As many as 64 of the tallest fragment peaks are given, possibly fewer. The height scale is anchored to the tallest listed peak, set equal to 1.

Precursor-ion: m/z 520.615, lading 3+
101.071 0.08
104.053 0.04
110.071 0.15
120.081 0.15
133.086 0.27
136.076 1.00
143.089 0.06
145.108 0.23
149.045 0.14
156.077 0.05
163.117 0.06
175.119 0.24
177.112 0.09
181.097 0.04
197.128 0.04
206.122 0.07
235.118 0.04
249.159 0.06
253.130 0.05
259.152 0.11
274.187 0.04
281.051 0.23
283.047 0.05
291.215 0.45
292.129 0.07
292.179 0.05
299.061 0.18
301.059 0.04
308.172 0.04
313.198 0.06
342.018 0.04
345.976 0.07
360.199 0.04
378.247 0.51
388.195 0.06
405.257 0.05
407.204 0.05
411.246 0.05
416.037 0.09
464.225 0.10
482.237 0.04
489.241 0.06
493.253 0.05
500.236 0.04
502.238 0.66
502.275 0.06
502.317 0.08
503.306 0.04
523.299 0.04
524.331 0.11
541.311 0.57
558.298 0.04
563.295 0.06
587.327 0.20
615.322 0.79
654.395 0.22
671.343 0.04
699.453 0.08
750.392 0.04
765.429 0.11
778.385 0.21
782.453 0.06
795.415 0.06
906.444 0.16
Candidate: (itraq4)-NENIYQIYSK(itraq4)
Assignment confidence: confident, 99%
Close rivals: none
Elemental formula: C65[13C]6H110N16[15N]2O21
Calculated mass: 1558.8235 Da
Cleavages seen: 9 of 9
Observed mass: 1558.823 Da
Order not fixed by the main ion series: none
Peaks accounted for:
- 101.071: Imm-Q
- 136.076: Imm-Y
- 145.108: tag ion
- 259.152: b1
- 274.187: y1-NH3
- 291.215: y1
- 292.129: internal YQ
- 360.199: a2
- 378.247: y2
- 388.195: b2
- 502.238: b3
- 523.299: y3-H2O
- 541.311: y3
- 587.327: a4
- 615.322: b4
- 654.395: y4
- 750.392: a5
- 765.429: y5-NH3
- 778.385: b5
- 782.453: y5
- 906.444: b6

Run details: In terms of species, the sample is from Mus musculus. Sample details: material: sperm; itraq mix: Cmtm4 knockout and wild type. Protease: trypsin. The mass spectrometer used for acquisition was Q Exactive.